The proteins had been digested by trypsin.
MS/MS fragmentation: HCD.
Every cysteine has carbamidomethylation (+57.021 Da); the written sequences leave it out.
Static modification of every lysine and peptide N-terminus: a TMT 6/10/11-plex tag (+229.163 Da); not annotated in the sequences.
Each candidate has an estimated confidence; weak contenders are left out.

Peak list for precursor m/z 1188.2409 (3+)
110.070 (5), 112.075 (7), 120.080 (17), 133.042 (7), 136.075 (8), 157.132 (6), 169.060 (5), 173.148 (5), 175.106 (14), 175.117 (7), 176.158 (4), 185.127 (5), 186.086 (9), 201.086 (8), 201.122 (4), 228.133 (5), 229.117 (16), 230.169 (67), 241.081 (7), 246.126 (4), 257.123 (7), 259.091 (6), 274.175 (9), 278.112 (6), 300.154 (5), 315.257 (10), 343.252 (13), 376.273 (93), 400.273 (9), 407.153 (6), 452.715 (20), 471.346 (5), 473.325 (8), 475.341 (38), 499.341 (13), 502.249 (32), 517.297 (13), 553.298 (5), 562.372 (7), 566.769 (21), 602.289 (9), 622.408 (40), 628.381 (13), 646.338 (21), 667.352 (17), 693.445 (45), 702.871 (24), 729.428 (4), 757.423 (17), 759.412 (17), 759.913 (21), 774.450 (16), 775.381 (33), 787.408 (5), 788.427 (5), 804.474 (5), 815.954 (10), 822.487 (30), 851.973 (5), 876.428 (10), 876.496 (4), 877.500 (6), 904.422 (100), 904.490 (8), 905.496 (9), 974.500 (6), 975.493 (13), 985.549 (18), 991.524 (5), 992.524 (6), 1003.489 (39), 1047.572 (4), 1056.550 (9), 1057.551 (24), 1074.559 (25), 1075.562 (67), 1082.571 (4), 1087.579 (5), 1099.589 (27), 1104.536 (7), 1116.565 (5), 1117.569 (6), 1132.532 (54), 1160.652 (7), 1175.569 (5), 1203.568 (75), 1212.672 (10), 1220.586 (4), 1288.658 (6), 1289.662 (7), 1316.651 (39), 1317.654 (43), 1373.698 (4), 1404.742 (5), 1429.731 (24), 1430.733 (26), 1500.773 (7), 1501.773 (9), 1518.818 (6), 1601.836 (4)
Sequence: EDEVEKLMAGQEDSNGCINYEAFVK
How sure: good
Close rivals: n/a
Mods: only the fixed ones; Chemical formula: C145[13C]12H247N34[15N]3O52S2; Monoisotopic mass: 3561.7576 Da; Bond coverage: 9 of 24; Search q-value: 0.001; Observed mass: 3561.701 Da; Peptide ends: one end was not made by the enzyme
Ion assignments: 376.273 is y1, 230.169 is cleaved tag, 693.445 is y4, 622.408 is y3, 475.341 is y2, 822.487 is y5, 1099.589 is y7, 1430.733 is y10+i, 1429.731 is y10, 985.549 is y6, 120.080 is immonium F, 1212.672 is y8, 136.075 is immonium Y, 257.123 is AGQ internal, 133.042 is immonium C(cam), 407.153 is NYE internal, 804.474 is y5-H2O, 1082.571 is y7-NH3